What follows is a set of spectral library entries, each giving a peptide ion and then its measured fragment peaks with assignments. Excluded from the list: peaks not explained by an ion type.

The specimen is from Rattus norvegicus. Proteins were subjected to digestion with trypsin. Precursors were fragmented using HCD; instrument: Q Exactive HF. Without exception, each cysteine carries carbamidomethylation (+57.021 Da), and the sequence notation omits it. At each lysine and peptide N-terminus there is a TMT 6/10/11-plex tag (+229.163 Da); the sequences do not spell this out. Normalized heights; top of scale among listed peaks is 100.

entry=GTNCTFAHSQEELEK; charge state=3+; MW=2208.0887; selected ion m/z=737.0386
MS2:
mz[110.072] = 100.0 H immonium
mz[120.081] = 18.4 F immonium
mz[230.170] = 51.4 intact tag
mz[376.277] = 49.0 y1
mz[505.321] = 25.8 y2
mz[559.768] = 23.0 b8^2
mz[594.276] = 8.7 b9-18^2
mz[603.281] = 19.1 b9^2
mz[605.821] = 8.1 y8-18^2
mz[614.822] = 20.9 y8^2
mz[618.405] = 23.8 y3
mz[658.305] = 14.7 b10-18^2
mz[667.314] = 8.9 b10^2
mz[731.036] = 35.5 prec-18^3
mz[731.368] = 54.4 prec-17^3
mz[731.836] = 14.3 b11^2
mz[745.352] = 7.6 b5-18
mz[747.448] = 28.4 y4
mz[763.362] = 14.5 b5
mz[796.359] = 14.6 b12^2
mz[876.490] = 34.3 y5
mz[910.424] = 28.6 b6
mz[981.467] = 63.9 b7
mz[986.528] = 9.8 y6-18
mz[1004.546] = 22.8 y6
mz[1091.580] = 49.2 y7
mz[1118.529] = 8.6 b8
Probability correct: 0.99

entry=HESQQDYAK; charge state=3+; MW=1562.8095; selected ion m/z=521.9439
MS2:
mz[101.071] = 25.3 Q immonium
mz[110.072] = 9.6 H immonium
mz[136.076] = 37.5 Y immonium
mz[230.171] = 51.1 intact tag
mz[248.639] = 20.6 b2^2
mz[292.157] = 15.3 b3^2
mz[347.180] = 15.9 b4-18^2
mz[356.185] = 14.2 b4^2
mz[367.231] = 20.9 b1
mz[376.276] = 100.0 y1
mz[447.313] = 80.1 y2
mz[468.280] = 10.4 a2
mz[469.215] = 14.6 b6-17^2
mz[477.727] = 21.5 b6^2
mz[496.272] = 64.6 b2
mz[555.306] = 7.1 a3
mz[565.295] = 18.5 b3-18
mz[583.304] = 45.8 b3
mz[610.378] = 40.9 y3
mz[711.365] = 25.4 b4
mz[725.405] = 31.2 y4
mz[853.463] = 7.8 y5
mz[954.444] = 10.6 b6
Probability correct: 0.99

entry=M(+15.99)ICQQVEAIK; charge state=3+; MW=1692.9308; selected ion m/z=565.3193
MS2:
mz[101.072] = 15.6 Q immonium
mz[102.056] = 27.9 E immonium
mz[133.043] = 7.2 C(cam) immonium
mz[230.171] = 48.1 intact tag
mz[376.276] = 100.0 y1
mz[489.362] = 25.3 y2
mz[490.290] = 21.4 b2
mz[560.399] = 21.9 y3
mz[650.322] = 17.2 b3
mz[671.428] = 5.8 y4-18
mz[689.443] = 31.5 y4
mz[778.379] = 8.5 b4
mz[788.502] = 6.9 y5
mz[842.438] = 5.3 b5-64
mz[906.443] = 9.1 b5
Probability correct: 0.99

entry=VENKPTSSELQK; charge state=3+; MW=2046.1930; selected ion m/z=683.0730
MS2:
mz[230.170] = 100.0 intact tag
mz[301.245] = 20.4 a1
mz[329.241] = 34.2 b1
mz[376.276] = 39.8 y1
mz[458.282] = 36.3 b2
mz[465.295] = 53.4 b4^2
mz[504.336] = 29.4 y2
mz[513.822] = 7.6 b5^2
mz[564.346] = 16.2 b6^2
mz[572.322] = 9.4 b3
mz[607.861] = 19.4 b7^2
mz[617.419] = 31.6 y3
mz[651.373] = 16.1 b8^2
mz[677.068] = 32.6 prec-18^3
mz[677.402] = 48.7 prec-17^3
mz[715.900] = 46.0 b9^2
mz[746.467] = 15.9 y4
mz[772.444] = 21.1 b10^2
mz[795.467] = 19.5 y10^2
mz[795.971] = 20.8 y10^2 13C
mz[833.499] = 14.5 y5
mz[836.466] = 19.4 b11^2
mz[859.989] = 23.5 y11^2
mz[860.490] = 33.0 y11^2 13C
mz[920.529] = 16.8 y6
mz[1118.631] = 44.8 y8
Probability correct: 0.99

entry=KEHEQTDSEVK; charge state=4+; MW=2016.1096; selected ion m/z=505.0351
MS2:
mz[101.071] = 5.1 Q immonium
mz[102.056] = 20.5 E immonium
mz[110.072] = 8.7 H immonium
mz[189.087] = 3.7 int TD-28
mz[217.081] = 9.0 int TD
mz[230.172] = 19.2 intact tag
mz[238.176] = 7.8 y2^2
mz[358.741] = 4.7 b2^2
mz[370.881] = 10.2 b5^3
mz[376.276] = 100.0 y1
mz[427.271] = 16.9 b3^2
mz[442.906] = 13.4 b7^3
mz[471.920] = 4.0 b8^3
mz[475.345] = 67.1 y2
mz[491.791] = 32.0 b4^2
mz[555.819] = 17.9 b5^2
mz[586.378] = 4.1 y3-18
mz[604.387] = 11.6 y3
mz[606.351] = 9.4 b6^2
mz[663.860] = 27.6 b7^2
mz[691.420] = 20.4 y4
mz[698.365] = 10.1 b8-18^2
mz[707.371] = 9.7 b8^2
mz[762.896] = 6.2 b9-18^2
mz[771.895] = 12.9 b9^2
mz[806.441] = 7.4 y5
mz[907.491] = 4.2 y6
Probability correct: 0.99